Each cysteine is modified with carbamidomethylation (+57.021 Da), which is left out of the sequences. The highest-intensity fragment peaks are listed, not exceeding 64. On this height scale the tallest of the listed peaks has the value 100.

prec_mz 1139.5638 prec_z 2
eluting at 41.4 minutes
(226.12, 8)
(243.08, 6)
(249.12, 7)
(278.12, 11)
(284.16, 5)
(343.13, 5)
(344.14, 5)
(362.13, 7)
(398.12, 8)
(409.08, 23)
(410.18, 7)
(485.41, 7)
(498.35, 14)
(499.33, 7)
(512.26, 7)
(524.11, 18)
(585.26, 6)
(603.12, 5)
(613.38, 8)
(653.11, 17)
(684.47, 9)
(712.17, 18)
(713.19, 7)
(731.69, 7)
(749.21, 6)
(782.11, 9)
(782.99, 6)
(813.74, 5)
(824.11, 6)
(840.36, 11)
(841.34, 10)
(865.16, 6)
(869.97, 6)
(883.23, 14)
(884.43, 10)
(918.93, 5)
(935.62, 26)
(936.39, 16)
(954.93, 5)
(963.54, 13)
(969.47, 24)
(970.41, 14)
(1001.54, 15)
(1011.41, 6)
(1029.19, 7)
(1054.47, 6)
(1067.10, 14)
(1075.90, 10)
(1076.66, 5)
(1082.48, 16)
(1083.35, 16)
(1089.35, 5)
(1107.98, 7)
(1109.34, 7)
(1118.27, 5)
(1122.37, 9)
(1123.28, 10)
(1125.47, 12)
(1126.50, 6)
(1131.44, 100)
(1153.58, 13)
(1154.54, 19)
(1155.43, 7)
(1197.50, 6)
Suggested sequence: RAGINTVQELANKTEEDMMK
Match confidence: 99%
Mods: none
Elemental formula: C93H160N28O34S2
Calculated monoisotopic mass: 2277.1093 Da
Precursor error: +1.6 ppm
Matched intensity: 52%
Species: Bacillus subtilis
Residues whose order the peaks leave open: R1-I4, M19-K20
Peak identities:
278.12  y2+
409.08  y3+
524.11  y4+
653.11  y5+
782.11  y6+
883.23  y7+
1011.41  y8+
1125.47  y9+
398.12  b4+
512.26  b5+
613.38  b6+
712.17  b7+
840.36  b8+
969.47  b9+
1082.48  b10+
1153.58  b11+
865.16  y7-H2O+
585.26  a6+
1054.47  a10+
1131.44  parent-NH3++
410.18  y3+ iso1
713.19  b7+ iso1
782.99  y6+ iso1
970.41  b9+ iso1
1126.50  y9+ iso1

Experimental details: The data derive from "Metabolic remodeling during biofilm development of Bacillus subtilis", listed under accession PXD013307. The sample derives from Bacillus subtilis subsp. subtilis NCIB 3610 = ATCC 6051 = DSM 10. Sample details: strain: NCIB 3610; material: pellicle biofilm cells; time: 32 h. The digestion used trypsin. The fragmentation method was HCD. Fragment tolerance: 0.5 m/z.